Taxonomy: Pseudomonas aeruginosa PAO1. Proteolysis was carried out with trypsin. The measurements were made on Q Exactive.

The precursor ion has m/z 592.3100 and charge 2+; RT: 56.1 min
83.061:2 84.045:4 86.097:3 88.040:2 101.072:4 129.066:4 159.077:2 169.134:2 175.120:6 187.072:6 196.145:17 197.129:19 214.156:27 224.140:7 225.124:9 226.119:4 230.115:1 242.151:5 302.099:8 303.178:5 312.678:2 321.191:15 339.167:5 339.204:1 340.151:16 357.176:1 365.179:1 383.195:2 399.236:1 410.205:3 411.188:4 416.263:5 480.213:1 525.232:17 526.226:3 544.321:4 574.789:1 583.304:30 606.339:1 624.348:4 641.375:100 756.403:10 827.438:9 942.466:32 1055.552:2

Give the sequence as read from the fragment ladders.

Precursor: m/z 592.3100; charge: 2+; neutral mass: 1182.605 Da.

Starting from water plus a proton (19.018), the y series reads from the C-terminus:
y1 175.120: +156.102 = R
y2 303.178: +128.058 = Q
y3 416.263: +113.085 = L/I
y4 544.321: +128.058 = Q
y5 641.375: +97.054 = P
y6 756.403: +115.028 = D
y7 827.438: +71.035 = A
y8 942.466: +115.028 = D
y9 1055.552: +113.086 = L/I
Remaining mass between the last y ion and MH+: 128.06 = Q

b ions in order from the N-terminus, measured from a proton (1.007):
b2 242.151: +241.144 = a gap that fits L/I + Q (order open)
b3 357.176: +115.025 = D

Record: peptide QIDADPQLQR, matched; mass 1182.599 Da, calculated. Telling L from I takes more than these masses.

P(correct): 99%
Ion assignments: 641.375 -> y5, 942.466 -> y8, 583.304 -> p-H2O++, 214.156 -> a2, 525.232 -> b5-H2O, 340.151 -> b3-NH3, 321.191 -> y5++, 756.403 -> y6, 225.124 -> b2-NH3, 827.438 -> y7, 302.099 -> int(DAD), 224.140 -> b2-H2O, 175.120 -> y1, 187.072 -> int(DA), 303.178 -> y2, 339.167 -> b3-H2O, 416.263 -> y3, 242.151 -> b2, 624.348 -> y5-NH3, 544.321 -> y4, 226.119 -> int(PQ), 411.188 -> b4-NH3, 84.045 -> Imm-Q-NH3, 101.072 -> a1, 410.205 -> b4-H2O, 86.097 -> Imm-L/I, 159.077 -> int(DA-CO), 312.678 -> y5-NH3++, 1055.552 -> y9, 88.040 -> Imm-D, 339.204 -> int(PQL), 399.236 -> y3-NH3, 357.176 -> b3